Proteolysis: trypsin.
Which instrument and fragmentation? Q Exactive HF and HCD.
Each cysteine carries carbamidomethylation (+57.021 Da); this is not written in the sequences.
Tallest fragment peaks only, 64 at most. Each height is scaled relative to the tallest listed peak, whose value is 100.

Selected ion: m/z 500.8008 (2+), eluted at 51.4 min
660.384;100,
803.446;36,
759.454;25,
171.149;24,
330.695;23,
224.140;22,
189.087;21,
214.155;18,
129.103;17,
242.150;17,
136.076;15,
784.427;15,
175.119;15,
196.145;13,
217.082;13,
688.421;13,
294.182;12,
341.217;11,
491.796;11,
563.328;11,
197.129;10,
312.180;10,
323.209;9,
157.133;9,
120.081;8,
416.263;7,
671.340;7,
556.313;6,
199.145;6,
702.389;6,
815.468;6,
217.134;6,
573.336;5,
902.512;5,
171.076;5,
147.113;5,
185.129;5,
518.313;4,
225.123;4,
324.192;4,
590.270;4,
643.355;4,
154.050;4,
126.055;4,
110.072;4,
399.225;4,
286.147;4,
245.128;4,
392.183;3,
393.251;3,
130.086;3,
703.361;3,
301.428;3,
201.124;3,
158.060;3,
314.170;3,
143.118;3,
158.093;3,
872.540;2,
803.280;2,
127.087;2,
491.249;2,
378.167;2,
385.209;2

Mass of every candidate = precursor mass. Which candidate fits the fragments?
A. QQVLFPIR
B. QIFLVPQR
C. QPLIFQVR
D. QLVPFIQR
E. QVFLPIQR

D, QLVPFIQR. Matched b and y fragment ions: 3 for A, 4 for B, 2 for C, 9 for D and 3 for E.

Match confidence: 0.99
Fragment matches:
120.081  immonium F
158.093  y1-NH3
175.119  y1
197.129  int VP
214.155  a2
217.134  int PF-CO
224.140  b2-H2O
225.123  b2-NH3
242.150  b2
245.128  int PF
323.209  b3-H2O
324.192  b3-NH3
330.695  y5++
341.217  b3
416.263  y3
491.796  precursor-H2O++
563.328  y4
643.355  y5-NH3
660.384  y5
759.454  y6
872.540  y7